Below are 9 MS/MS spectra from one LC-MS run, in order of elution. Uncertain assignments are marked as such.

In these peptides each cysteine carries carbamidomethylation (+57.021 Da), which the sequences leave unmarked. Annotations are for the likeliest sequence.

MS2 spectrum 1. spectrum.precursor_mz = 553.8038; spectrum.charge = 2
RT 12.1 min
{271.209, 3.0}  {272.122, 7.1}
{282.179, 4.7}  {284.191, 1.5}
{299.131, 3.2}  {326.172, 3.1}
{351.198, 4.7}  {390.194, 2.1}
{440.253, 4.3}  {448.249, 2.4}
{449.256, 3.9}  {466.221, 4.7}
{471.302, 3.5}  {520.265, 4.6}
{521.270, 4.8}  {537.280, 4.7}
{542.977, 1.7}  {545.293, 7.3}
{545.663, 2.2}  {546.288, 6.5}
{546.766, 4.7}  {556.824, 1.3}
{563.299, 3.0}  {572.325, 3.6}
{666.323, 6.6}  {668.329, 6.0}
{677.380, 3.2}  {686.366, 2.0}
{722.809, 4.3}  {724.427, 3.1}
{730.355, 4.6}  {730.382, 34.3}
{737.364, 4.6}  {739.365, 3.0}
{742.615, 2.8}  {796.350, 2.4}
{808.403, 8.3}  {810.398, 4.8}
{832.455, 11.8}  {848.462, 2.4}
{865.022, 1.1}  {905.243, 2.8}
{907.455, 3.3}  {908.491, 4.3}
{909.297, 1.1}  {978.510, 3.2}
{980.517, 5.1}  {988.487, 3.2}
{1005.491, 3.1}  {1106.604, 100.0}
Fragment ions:
282.179  b3-NH3
448.249  y4
545.293  precursor-NH3++
572.325  b6
666.323  y6
737.364  y7
808.403  y8
978.510  y10
1106.604  precursor
Leading candidate: KAVAAMSSVSR, highly likely
Precursor mass error: +1.5 ppm; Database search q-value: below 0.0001; Protein: Beta-ketoacyl-[acyl-carrier-protein] synthase III (fabH, A0A1M5MY96); Location: 222-232; Order taken from the database: A2-V3, S8-R11

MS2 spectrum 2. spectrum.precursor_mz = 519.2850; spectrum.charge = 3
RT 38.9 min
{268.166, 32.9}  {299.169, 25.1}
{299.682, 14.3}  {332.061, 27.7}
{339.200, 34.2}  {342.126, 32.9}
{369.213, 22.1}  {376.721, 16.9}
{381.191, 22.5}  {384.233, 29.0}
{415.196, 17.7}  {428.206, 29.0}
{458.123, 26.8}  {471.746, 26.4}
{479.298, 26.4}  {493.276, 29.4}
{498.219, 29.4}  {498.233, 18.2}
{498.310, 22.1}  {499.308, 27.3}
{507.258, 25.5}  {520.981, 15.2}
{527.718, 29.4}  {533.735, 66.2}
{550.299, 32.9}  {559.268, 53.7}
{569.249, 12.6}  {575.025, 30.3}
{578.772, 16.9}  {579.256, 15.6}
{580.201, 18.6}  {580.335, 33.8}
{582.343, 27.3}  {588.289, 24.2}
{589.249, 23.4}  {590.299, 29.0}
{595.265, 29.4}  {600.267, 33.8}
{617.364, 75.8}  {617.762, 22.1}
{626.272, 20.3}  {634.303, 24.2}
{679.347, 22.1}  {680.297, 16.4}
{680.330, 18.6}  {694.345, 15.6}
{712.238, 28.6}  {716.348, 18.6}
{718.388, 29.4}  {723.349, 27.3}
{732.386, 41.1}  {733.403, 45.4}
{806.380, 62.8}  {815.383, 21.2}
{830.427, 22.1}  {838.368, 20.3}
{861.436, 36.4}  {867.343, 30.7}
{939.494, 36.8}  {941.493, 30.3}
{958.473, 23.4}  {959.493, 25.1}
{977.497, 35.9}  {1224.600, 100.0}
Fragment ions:
299.682  b6++
339.200  b7-H2O++
479.298  b5-H2O
580.335  b6-H2O
617.364  y6
732.386  y7
861.436  y8
939.494  b9
958.473  y9
Leading candidate: KTPGITPEDVGINSK, highly likely
Precursor mass error: +5.0 ppm; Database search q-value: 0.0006; Protein: DUF4861 domain-containing protein (SAMN05444388_11299, A0A1M5TZ31); Location: 183-197; Order taken from the database: K1-T6, V10-K15

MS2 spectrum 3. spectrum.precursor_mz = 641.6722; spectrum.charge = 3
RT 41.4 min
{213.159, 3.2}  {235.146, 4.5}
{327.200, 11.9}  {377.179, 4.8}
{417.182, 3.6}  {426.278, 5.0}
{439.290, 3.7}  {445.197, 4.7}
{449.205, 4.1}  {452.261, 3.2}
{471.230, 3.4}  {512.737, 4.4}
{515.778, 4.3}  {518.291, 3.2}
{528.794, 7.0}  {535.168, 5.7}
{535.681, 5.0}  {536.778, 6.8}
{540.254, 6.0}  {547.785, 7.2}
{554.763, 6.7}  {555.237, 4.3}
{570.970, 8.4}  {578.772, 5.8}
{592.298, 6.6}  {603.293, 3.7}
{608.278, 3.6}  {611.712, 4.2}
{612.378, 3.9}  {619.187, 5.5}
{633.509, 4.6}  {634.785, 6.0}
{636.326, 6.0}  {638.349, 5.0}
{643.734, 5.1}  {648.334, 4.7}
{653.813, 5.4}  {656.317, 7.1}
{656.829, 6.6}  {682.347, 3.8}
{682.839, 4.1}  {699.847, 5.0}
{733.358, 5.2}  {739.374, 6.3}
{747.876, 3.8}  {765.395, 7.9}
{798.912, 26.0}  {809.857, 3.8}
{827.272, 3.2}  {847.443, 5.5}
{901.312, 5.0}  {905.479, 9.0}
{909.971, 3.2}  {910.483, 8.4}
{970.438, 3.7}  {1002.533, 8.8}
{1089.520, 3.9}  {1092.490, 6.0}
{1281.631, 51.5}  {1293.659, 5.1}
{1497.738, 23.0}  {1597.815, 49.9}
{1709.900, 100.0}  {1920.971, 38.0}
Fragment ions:
327.200  b3
426.278  b4
612.378  b6
638.349  y5
656.317  y11++
699.847  y12++
798.912  y14++
1002.533  y8
1293.659  y11-H2O
1497.738  y13
1709.900  y15
Leading candidate: NVIVVSGHDHNLQYISK, highly likely
Precursor mass error: -3.2 ppm; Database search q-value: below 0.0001; Protein: Calcineurin-like phosphoesterase (SAMN05444388_102505, A0A1M5JGP1); Location: 307-323; Order taken from the database: N1-V2, G7-D9, H10-L12, Q13-K17

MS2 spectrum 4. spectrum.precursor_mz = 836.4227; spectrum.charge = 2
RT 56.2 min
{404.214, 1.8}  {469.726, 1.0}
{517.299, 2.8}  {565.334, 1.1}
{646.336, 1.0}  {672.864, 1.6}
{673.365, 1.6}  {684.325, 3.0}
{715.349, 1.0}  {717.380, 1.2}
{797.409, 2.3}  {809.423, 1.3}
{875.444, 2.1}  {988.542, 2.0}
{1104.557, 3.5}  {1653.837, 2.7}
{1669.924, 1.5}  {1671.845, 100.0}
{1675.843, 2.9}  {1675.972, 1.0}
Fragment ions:
404.214  y3
469.726  b9-NH3++
517.299  y4
646.336  y5
672.864  y12++
673.365  y12++ iso1
684.325  b6
717.380  y6
797.409  b7
875.444  y8
988.542  y9
1671.845  precursor
Leading candidate: [Gln->pyro-Glu]-QSEIKDLSAAELQEK, highly likely
Precursor mass error: -3.3 ppm; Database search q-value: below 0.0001; Protein: Large ribosomal subunit protein uL29 (rpmC, A5FMZ2); Location: 3-17; Order taken from the database: Q1-E3, I4-D6, S8-A9, Q13-K15

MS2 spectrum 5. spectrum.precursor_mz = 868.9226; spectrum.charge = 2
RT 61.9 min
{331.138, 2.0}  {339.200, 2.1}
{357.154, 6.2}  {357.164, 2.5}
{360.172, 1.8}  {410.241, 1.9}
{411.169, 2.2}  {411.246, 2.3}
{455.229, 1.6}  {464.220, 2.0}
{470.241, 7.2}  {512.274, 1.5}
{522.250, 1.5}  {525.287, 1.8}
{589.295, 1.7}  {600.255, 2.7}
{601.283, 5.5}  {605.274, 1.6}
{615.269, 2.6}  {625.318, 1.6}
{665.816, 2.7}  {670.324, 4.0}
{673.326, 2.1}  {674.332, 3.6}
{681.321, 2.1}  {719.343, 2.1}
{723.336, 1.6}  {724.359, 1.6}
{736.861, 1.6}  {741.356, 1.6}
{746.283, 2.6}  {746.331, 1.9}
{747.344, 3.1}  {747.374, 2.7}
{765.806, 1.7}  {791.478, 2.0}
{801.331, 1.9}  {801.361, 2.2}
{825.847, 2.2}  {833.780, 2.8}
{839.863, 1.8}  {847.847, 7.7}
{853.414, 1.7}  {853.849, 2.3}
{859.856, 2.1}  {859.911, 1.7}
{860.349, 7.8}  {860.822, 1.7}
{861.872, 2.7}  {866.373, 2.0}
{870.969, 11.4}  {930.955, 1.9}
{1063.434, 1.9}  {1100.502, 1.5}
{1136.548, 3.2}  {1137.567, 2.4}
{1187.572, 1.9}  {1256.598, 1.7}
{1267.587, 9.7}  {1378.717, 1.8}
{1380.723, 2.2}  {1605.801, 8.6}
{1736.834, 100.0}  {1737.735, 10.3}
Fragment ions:
357.154  b3
470.241  b4
601.283  b5
801.361  b7
859.911  precursor-H2O++
1100.502  b10
1136.548  y10
1267.587  y11
1605.801  y14
1736.834  precursor
Leading candidate: MPQLMAEANNEVYVK, highly likely
Precursor mass error: +1.9 ppm; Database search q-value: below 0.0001; Order taken from the database: P2-Q3, A6-E7, A8-N10, E11-K15

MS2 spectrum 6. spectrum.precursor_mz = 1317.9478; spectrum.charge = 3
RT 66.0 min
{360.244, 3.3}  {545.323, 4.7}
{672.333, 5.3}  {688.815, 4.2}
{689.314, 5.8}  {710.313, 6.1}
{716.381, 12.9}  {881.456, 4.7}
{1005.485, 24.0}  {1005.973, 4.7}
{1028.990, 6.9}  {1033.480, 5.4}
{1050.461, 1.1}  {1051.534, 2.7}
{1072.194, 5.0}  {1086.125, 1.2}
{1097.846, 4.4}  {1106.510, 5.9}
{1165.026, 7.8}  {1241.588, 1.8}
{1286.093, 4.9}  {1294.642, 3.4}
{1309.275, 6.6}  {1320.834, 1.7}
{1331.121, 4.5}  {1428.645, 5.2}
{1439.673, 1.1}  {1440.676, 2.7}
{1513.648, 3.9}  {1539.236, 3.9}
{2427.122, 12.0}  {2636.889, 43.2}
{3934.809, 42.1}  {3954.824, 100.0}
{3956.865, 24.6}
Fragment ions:
545.323  y4
716.381  y6
1005.485  b20++
1051.534  y9
1106.510  b22++
1286.093  b26++
1294.642  y11
2427.122  b24
Leading candidate: QALQNSTTGSHNTAVGEEALAMNTSGSENTAYGNWALR, about even

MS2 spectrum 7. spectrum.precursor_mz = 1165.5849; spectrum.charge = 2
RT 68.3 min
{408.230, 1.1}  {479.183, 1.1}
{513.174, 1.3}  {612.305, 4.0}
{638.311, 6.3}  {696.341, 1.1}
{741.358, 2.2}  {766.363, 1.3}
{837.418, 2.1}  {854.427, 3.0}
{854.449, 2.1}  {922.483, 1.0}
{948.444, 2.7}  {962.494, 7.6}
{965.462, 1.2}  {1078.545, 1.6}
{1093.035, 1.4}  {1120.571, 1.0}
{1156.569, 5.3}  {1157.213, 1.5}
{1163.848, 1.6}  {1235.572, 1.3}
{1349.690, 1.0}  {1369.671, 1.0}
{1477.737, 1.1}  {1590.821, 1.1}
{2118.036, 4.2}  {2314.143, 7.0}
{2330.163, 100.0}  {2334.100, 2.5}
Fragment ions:
408.230  y3
612.305  b6
638.311  y5
741.358  b7
766.363  y6
837.418  b8-NH3
854.427  b8
962.494  y8
965.462  b9-NH3
1078.545  b10-NH3
1120.571  y10
1156.569  precursor-H2O++
1235.572  y11
Leading candidate: VNNNGIEIQLDGTPVQTENFK, highly likely
Precursor mass error: +0.1 ppm; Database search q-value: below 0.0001; Protein: TonB-linked outer membrane protein, SusC/RagA family (SAMN05444388_11434, A0A1M5UKU0); Location: 757-777; Order taken from the database: V1-I6, Q9-L10, G12-T13, P14-V15, T17-E18, N19-K21

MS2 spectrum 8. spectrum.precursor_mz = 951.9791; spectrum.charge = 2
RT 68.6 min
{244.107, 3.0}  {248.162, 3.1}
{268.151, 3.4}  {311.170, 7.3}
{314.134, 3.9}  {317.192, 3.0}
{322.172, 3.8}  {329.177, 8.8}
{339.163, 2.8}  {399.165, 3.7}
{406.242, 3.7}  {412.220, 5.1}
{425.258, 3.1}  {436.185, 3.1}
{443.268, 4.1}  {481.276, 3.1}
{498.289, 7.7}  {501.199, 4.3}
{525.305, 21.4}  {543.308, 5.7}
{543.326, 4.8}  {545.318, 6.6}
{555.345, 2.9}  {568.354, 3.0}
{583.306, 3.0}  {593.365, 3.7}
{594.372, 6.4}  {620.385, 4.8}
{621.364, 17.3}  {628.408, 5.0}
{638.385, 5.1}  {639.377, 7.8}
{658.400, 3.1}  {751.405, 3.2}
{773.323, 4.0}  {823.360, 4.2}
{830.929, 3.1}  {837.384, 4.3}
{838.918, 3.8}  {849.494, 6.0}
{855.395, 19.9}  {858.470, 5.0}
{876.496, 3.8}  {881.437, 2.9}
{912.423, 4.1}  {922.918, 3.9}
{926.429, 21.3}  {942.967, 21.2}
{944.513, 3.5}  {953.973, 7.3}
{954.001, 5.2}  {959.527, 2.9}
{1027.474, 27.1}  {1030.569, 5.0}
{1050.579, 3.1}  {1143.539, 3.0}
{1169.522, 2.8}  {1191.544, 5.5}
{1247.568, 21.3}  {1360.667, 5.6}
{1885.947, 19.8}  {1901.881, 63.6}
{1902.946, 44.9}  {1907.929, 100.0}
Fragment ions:
311.170  b3-H2O
329.177  b3
525.305  b5-H2O
543.308  b5
638.385  b6-H2O
639.377  b6-NH3
837.384  y7-H2O
855.395  y7
858.470  b8-H2O
876.496  b8
926.429  y8
942.967  precursor-H2O++
959.527  b9-H2O
1027.474  y9
1030.569  b10-H2O
1247.568  y11
1360.667  y12
1902.946  precursor
Leading candidate: LNTLTLGYTAPEM[Oxidation]FTSK, highly likely
Precursor mass error: -0.4 ppm; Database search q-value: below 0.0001; Protein: TonB-linked outer membrane protein, SusC/RagA family (SAMN05444388_103166, A0A1M5KPX7); Location: 1005-1021; Order taken from the database: L1-T3, L4-T5, G7-Y8, P11-K17

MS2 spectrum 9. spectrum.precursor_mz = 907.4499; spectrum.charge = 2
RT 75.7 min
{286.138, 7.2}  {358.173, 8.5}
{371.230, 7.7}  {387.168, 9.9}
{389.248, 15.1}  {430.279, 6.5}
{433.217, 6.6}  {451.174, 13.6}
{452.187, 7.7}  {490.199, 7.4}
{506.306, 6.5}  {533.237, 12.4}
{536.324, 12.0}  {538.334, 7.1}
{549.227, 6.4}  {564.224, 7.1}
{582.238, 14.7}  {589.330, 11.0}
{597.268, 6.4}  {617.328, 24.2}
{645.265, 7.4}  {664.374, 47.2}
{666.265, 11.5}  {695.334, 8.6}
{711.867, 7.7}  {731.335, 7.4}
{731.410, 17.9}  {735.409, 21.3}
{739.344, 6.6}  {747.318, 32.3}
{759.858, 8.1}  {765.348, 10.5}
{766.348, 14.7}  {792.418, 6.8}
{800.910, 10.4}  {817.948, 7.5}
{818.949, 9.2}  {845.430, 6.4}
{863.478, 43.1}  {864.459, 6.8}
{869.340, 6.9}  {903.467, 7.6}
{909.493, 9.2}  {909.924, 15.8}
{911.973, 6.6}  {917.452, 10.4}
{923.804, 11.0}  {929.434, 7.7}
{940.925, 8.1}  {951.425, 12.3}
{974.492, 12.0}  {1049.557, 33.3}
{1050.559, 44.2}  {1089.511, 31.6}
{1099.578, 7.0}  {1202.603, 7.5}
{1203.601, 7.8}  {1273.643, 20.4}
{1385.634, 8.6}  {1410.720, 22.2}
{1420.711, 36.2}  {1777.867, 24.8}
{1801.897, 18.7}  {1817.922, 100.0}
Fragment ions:
389.248  y3
533.237  b5-H2O
536.324  y4
664.374  y5
666.265  b6
735.409  y6
747.318  b7-H2O
765.348  b7
863.478  y7
951.425  b8
1049.557  y8
1410.720  y11
Leading candidate: NTSTFDVWQAQFTIR, almost certain
Precursor mass error: +3.2 ppm; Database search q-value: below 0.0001; Protein: TonB-dependent transporter Oar-like beta-barrel domain-containing protein (Fjoh_3841, A5FD66); Location: 1086-1100; Order taken from the database: N1-T4, F5-D6, T13-R15

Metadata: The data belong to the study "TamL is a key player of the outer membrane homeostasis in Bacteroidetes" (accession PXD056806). Sampled organism(s): Flavobacterium johnsoniae. Sample conditions: medium: CYE medium. The sample was digested using trypsin. Instrument = timsTOF Pro.